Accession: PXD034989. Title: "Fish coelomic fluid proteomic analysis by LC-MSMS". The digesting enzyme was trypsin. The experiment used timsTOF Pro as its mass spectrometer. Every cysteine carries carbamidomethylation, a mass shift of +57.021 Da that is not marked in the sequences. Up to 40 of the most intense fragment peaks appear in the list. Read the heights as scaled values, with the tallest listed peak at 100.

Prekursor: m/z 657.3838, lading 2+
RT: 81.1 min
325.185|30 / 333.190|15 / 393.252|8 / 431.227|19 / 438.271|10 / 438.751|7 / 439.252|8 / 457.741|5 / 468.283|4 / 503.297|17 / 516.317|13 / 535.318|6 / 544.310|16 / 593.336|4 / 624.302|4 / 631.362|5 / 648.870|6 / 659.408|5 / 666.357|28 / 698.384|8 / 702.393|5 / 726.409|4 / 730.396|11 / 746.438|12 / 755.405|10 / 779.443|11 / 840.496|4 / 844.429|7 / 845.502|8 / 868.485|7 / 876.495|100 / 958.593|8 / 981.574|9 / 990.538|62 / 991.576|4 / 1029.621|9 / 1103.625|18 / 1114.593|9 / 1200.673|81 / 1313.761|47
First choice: IPLNPIYGIWK (confidence 99%)
Modified residues: none; Monoisotopic mass: 1312.7543 Da; Intensity explained: 78%; Backbone bonds with an ion: 9 of 10; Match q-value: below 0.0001; Precursor neutral mass: 1312.753 Da; Stretches of unproven order: W10-K11
Ion assignments:
325.185|30 int PLN / 333.190|15 y2 / 393.252|8 ? / 431.227|19 int PIYG / 438.271|10 b4 / 438.751|7 y7(2+) / 439.252|8 ? / 457.741|5 ? / 468.283|4 ? / 503.297|17 y4 / 516.317|13 ? / 535.318|6 b5 / 544.310|16 int PIYGI / 593.336|4 ? / 624.302|4 ? / 631.362|5 ? / 648.870|6 p-17(2+) / 659.408|5 ? / 666.357|28 y5 / 698.384|8 int PLNPIY / 702.393|5 ? / 726.409|4 ? / 730.396|11 ? / 746.438|12 ? / 755.405|10 ? / 779.443|11 y6 / 840.496|4 a8 / 844.429|7 ? / 845.502|8 ? / 868.485|7 b8 / 876.495|100 y7 / 958.593|8 ? / 981.574|9 b9 / 990.538|62 y8 / 991.576|4 ? / 1029.621|9 ? / 1103.625|18 y9 / 1114.593|9 ? / 1200.673|81 y10 / 1313.761|47 p